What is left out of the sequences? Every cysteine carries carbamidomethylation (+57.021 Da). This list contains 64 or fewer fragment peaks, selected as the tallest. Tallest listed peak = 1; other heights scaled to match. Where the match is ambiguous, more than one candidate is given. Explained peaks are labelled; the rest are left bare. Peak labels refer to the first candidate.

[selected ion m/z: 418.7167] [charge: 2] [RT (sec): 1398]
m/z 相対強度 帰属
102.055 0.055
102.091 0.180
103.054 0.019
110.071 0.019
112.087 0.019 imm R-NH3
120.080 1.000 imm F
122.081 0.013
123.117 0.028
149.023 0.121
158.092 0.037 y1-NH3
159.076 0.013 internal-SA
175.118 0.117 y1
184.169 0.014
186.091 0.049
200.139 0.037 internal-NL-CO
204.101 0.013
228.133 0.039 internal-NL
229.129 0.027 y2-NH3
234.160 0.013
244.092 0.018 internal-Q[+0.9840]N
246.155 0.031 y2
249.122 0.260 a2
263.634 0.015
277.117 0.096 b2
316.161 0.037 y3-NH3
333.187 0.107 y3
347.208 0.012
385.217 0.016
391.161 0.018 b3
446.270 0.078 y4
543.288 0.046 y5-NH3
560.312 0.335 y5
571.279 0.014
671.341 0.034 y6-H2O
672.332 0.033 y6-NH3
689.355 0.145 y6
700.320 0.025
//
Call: FQ[+0.9840]NLSAR (0.99)
Modified residues: deamidation on Q2
Chemical formula: C36H57N11O12
Precursor error: +0.0 ppm
Intensity explained: 81%
Measured neutral mass: 835.419 Da
Order not fixed by the main ion series: none

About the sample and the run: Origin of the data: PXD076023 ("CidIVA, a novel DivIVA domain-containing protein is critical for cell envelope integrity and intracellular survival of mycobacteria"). Recorded for this sample: organism: Mycobacterium smegmatis; material: cell lysate immunoprecipitate; treatment: anti-FLAG pull-down; time: 12 h growth. Digestion of the proteins employed trypsin. Precursors were fragmented using HCD; instrument: orbitrap.